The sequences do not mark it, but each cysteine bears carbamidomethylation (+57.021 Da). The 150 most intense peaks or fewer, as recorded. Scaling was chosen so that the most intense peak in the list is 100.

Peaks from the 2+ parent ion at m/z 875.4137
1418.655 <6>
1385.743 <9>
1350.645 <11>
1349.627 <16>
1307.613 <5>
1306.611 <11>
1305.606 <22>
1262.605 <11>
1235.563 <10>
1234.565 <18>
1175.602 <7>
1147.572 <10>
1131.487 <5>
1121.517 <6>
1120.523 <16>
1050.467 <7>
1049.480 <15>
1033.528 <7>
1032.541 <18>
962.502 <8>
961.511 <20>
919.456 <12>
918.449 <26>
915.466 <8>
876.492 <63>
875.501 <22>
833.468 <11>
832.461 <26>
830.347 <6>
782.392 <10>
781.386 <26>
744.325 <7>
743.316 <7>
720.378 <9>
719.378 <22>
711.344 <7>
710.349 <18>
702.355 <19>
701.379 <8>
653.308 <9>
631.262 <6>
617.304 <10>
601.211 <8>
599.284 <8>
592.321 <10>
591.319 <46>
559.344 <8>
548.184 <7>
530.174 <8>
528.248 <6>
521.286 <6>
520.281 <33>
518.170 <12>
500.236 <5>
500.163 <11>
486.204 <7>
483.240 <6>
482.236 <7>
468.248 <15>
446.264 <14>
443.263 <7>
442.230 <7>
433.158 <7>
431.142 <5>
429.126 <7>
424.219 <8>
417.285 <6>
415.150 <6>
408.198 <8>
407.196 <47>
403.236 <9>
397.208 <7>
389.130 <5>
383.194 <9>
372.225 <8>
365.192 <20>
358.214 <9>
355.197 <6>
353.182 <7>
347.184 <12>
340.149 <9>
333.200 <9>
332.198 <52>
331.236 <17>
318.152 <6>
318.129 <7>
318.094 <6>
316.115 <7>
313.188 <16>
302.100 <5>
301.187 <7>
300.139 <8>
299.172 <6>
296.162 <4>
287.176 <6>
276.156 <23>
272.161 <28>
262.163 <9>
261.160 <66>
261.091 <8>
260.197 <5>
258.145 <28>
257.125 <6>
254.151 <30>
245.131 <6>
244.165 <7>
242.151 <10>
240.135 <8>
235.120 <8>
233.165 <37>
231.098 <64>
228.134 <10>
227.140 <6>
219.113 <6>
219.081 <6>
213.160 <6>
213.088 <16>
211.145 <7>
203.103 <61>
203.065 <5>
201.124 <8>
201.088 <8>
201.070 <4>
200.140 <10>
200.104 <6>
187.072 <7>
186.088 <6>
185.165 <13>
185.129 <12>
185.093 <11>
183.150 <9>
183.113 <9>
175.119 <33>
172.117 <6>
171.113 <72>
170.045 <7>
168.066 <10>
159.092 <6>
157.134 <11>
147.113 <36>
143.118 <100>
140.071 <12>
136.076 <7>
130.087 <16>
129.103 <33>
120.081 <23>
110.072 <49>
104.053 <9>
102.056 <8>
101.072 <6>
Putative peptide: AVTESDDAELQALMEK (0.99)
Precursor error: -0.6 ppm
Bonds covered: 14 of 15
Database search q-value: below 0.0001
Protein: Eukaryotic translation initiation factor 2 subunit alpha (NCU08277, Q7S8J0)
Position in protein: 270-285
Interpreted peaks: 147.113 y1; 276.156 y2; 407.196 y3; 520.281 y4; 591.319 y5; 719.378 y6; 832.461 y7; 961.511 y8; 1032.541 y9; 1147.572 y10; 1262.605 y11; 1349.627 y12; 171.113 b2; 272.161 b3; 129.103 y1-H2O; 130.087 y1-NH3; 258.145 y2-H2O; 702.355 y6-NH3; 254.151 b3-H2O; 383.194 b4-H2O; 143.118 a2; 244.165 a3; 302.100 DDA internal; 313.188 LQA internal; 316.115 DAE internal; 318.094 SDD internal; 318.129 TES internal; 389.130 SDDA internal; 431.142 DDAE internal; 433.158 TESD internal; 442.230 AELQ internal; 101.072 imm Q; 102.056 imm E; 104.053 imm M; 172.117 b2+i; 408.198 y3+i; 521.286 y4+i; 592.321 y5+i; 720.378 y6+i; 833.468 y7+i

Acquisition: Origin (species): Neurospora crassa. Recorded for this sample: strain: FGSC 2489; genotype: wild type; medium: Vogel's salts, pre-grown on 2% sucrose; treatment: D-xylose; dose: 2 mM; time: 2 minute. Proteins were subjected to digestion with trypsin. Instrument of acquisition: Q Exactive.